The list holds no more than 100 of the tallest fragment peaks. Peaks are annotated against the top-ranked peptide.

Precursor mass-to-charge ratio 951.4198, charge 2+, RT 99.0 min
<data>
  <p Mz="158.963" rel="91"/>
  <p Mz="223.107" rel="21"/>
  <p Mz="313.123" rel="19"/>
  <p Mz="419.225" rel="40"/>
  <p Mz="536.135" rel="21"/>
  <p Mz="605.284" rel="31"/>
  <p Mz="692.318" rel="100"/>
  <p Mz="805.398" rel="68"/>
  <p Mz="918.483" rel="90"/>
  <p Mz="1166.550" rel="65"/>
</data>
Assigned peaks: 419.225: y5+, 605.284: y7+, 692.318: y8+, 805.398: y9+, 918.483: y10+, 1166.550: y12+, 223.107: a2+
Ranked matches:
* SYNENQC[Methylthio]VIISGESGAGK (confidence 90%)
Calculated mass: 1900.8295 Da
Bonds covered: 6 of 17
Precursor neutral mass: 1900.825 Da

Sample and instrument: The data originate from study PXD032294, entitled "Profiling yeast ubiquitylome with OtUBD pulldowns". The sample under study is from Saccharomyces cerevisiae. Recorded for this sample: material: whole cell lysate, affinity pulldown eluate; medium: YPD; time: mid-exponential phase. Digestion: trypsin. MS instrument: Q Exactive.